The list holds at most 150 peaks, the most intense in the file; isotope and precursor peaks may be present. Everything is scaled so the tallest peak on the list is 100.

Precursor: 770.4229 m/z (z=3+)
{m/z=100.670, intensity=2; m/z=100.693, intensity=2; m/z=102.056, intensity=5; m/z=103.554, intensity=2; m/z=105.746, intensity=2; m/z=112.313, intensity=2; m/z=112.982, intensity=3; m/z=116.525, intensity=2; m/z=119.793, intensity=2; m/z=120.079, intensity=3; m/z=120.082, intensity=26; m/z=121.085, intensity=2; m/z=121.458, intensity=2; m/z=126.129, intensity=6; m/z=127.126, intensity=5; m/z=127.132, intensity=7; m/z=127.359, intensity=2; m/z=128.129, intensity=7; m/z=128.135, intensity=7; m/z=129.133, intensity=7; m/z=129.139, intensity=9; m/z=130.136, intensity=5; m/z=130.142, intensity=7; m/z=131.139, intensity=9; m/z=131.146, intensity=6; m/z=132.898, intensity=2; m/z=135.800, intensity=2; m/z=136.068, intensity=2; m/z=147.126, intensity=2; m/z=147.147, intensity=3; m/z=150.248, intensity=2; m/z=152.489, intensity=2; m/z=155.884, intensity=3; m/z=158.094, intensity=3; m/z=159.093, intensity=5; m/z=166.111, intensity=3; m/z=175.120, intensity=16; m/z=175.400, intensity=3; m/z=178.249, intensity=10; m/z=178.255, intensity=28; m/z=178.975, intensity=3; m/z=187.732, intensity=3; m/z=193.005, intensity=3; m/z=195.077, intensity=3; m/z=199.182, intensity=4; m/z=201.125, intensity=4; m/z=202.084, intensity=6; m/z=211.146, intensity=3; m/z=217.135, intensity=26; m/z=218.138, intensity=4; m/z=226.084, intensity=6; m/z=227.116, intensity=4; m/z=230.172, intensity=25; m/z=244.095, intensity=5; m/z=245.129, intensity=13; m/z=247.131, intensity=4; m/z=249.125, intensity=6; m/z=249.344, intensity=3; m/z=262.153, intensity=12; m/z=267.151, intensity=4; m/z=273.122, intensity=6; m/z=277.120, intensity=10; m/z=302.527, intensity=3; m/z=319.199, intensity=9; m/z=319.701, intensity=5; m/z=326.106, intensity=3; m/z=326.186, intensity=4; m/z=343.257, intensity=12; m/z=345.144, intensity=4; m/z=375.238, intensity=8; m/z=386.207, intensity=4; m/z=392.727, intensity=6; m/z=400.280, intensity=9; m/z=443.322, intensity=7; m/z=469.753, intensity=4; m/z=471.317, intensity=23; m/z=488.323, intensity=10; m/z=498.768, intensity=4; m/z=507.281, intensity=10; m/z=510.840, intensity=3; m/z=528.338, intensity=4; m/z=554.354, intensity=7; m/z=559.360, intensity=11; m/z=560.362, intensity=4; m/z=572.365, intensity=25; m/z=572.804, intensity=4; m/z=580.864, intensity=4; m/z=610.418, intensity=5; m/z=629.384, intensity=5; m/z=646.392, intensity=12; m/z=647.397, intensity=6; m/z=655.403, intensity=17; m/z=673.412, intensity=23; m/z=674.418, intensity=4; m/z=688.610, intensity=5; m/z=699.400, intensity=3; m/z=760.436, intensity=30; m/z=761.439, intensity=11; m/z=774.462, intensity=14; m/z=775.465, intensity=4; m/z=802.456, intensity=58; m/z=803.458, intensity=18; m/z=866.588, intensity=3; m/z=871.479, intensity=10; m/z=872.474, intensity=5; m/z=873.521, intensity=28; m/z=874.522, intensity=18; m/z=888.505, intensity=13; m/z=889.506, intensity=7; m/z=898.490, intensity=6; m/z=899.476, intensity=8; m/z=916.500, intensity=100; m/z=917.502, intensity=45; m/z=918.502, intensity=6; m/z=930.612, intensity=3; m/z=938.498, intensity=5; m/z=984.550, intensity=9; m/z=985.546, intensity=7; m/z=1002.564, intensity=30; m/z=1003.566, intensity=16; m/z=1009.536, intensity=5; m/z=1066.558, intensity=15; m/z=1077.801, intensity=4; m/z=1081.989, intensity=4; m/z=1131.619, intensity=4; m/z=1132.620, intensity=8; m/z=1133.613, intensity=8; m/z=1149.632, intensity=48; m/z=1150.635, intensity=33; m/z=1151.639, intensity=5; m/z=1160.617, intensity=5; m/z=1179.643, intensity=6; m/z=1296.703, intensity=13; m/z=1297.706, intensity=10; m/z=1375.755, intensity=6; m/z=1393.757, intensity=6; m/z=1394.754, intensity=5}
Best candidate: [+229.1629]-IGATTENPFFELNSALLSR
Reliability: almost certain
PTMs: a TMT 6/10/11-plex tag on the N-terminus | Molecular formula: C101[13C]4H166N25[15N]O32 | Matched intensity: 77% | Cleavages seen: 18 of 18 | From protein: Replication-associated recombination protein A (Dhaf_3583, B8FQR3) | Residues: 139-157 | Neutral mass: 2308.247 Da
Fragment assignments:
| m/z | ion |
|---|---|
| 916.500 | b7 |
| 802.456 | b6 |
| 1149.632 | y10 |
| 917.502 | b7 isotope |
| 1150.635 | y10 isotope |
| 760.436 | y7 |
| 1002.564 | y9 |
| 873.521 | y8 |
| 120.082 | F immonium |
| 230.172 | intact tag |
| 572.365 | b4 |
| 673.412 | b5 |
| 471.317 | b3 |
| 803.458 | b6 isotope |
| 874.522 | y8 isotope |
| 655.403 | b5-H2O |
| 175.120 | y1 |
| 1003.566 | y9 isotope |
| 774.462 | a6 |
| 888.505 | a7 |
| 245.129 | y2-NH3 |
| 1296.703 | y11 |
| 646.392 | y6 |
| 262.153 | y2 |
| 343.257 | b1 |
| 559.360 | y5 |
| 761.439 | y7 isotope |
| 1297.706 | y11 isotope |
| 488.323 | y4 |
| 277.120 | internal FE |
| 131.139 | reporter |
| 129.139 | reporter |
| 984.550 | y9-H2O |
| 400.280 | b2 |
| 899.476 | b7-NH3 |
| 375.238 | y3 |
| 1133.613 | a9 isotope |
| 1132.620 | a9 |
| 128.129 | reporter |
| 127.132 | reporter |
| 889.506 | a7 isotope |
| 129.133 | reporter |
| 985.546 | y9-H2O isotope |
| 554.354 | b4-H2O |
| 130.142 | reporter |
| 128.135 | reporter |
| 443.322 | a3 |
| 898.490 | b7-H2O |
| 249.125 | internal FE-CO |
| 226.084 | internal EN-H2O |
| 1375.755 | y12-H2O |
| 273.122 | internal NSA |
| 1393.757 | y12 |
| 202.084 | internal NS |
| 131.146 | reporter |
| 126.129 | reporter |
| 918.502 | b7 2nd isotope |
| 647.397 | y6 isotope |
| 127.126 | reporter |
| 1151.639 | y10 2nd isotope |
| 1394.754 | y12 isotope |
| 130.136 | reporter |
| 102.056 | E immonium |
| 1160.617 | b9 |
| 244.095 | internal EN |
| 1131.619 | y10-H2O |
| 560.362 | y5 isotope |
| 345.144 | internal TEN |
| 775.465 | a6 isotope |
| 201.125 | internal LS |
| 674.418 | b5 isotope |
| 386.207 | internal LNSA |
| 158.094 | y1-NH3 |
| 121.085 | F immonium isotope |

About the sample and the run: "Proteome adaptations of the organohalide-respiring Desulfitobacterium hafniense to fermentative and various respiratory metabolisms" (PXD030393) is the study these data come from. Sample species: Desulfitobacterium hafniense DCB-2. Conditions of this sample: strain: DCB-2; material: cells; extract: OFF-Gel peptide fraction; fraction: 02. Peptides were generated by digestion with trypsin. Instrument: Orbitrap Fusion Lumos (fragmentation by HCD).